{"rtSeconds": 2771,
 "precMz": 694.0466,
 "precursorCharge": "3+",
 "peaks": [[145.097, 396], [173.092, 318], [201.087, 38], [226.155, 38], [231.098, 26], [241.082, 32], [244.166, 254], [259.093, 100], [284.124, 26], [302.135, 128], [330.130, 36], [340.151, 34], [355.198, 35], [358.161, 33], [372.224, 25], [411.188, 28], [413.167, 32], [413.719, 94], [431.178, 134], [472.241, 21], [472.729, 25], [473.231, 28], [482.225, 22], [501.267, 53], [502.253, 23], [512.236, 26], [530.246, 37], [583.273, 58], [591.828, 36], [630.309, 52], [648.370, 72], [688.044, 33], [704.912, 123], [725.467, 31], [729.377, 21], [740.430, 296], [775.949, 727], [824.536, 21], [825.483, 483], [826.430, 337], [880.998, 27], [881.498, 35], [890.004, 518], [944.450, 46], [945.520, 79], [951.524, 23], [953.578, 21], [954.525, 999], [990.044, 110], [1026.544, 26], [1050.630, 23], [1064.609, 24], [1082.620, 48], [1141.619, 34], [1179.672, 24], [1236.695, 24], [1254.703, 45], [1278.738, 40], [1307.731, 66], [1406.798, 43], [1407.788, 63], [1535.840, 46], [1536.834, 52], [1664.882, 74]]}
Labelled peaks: 244.166 (y2) | 372.224 (y3) | 501.267 (y4) | 630.309 (y5) | 729.377 (y6) | 826.430 (y7) | 413.719 (y7²⁺) | 1026.544 (y9) | 591.828 (y10²⁺) | 648.370 (y11²⁺) | 704.912 (y12²⁺) | 740.430 (y13²⁺) | 775.949 (y14²⁺) | 825.483 (y15²⁺) | 890.004 (y16²⁺) | 954.525 (y17²⁺) | 990.044 (y18²⁺) | 173.092 (b2) | 302.135 (b3) | 431.178 (b4) | 530.246 (b5) | 1141.619 (b11) | 1254.703 (b12) | 226.155 (y2-H2O) | 355.198 (y3-NH3) | 880.998 (y16-H2O²⁺) | 881.498 (y16-NH3²⁺) | 945.520 (y17-H2O²⁺) | 284.124 (b3-H2O) | 413.167 (b4-H2O) | 512.236 (b5-H2O) | 583.273 (b6-H2O) | 1236.695 (b12-H2O) | 145.097 (a2) | 502.253 (a5) | 688.044 (parent-H2O³⁺) | 201.087 (int(AE)) | 231.098 (int(EE-CO)) | 241.082 (int(EE-H2O)) | 259.093 (int(EE)) | 330.130 (int(AEE)) | 340.151 (int(EEV-H2O)) | 358.161 (int(EEV))
Best hit: TAEEVAALIRSLPVEEQPK
Confidence: 99%
Close rivals: -
Modifications: none | Formula: C91H154N24O31 | Calculated monoisotopic mass: 2079.1212 Da

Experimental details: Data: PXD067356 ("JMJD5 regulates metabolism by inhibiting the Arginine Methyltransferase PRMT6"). Species listed for the study: Homo sapiens and Mus musculus. Sample conditions: genotype: JMJD5 catalytically dead mutant. Proteins were cut into peptides with trypsin. Measured on Orbitrap Fusion Lumos (HCD).